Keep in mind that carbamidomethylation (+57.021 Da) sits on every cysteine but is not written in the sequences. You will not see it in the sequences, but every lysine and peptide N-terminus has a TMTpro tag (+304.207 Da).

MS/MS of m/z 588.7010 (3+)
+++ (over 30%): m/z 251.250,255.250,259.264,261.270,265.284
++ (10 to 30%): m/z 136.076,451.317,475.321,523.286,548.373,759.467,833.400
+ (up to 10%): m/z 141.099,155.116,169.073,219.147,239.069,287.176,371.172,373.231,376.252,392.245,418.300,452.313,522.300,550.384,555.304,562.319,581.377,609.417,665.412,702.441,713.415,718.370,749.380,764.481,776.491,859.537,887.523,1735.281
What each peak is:
ion	m/z
y1+ +K	451.317
y2+ +V	550.384
y3+ +D	665.412
y4+ +V	764.481
b1+ +A	376.252
b2+ +V	475.321
b4+ +NI	702.441
b5+ +G	759.467
b6+ +Q	887.523
Possible sequences:
- AVNIGQLVDVK (90%)
Calculated monoisotopic mass: 1763.0802 Da
Precursor mass error: +0.5 ppm
Intensity explained: 12%
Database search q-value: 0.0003
Observed mass: 1763.081 Da
Order taken from the database: N3-I4

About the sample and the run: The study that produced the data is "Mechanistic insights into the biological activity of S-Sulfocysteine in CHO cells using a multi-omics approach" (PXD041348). Sample: Cricetulus griseus. The sample: run type: fraction series; strain: CHO-K1 GS; material: cells; extract: tryptic peptides, high pH reversed-phase fraction; fraction: fraction 3. The proteins underwent trypsin digestion. The peptides were measured on timsTOF Pro.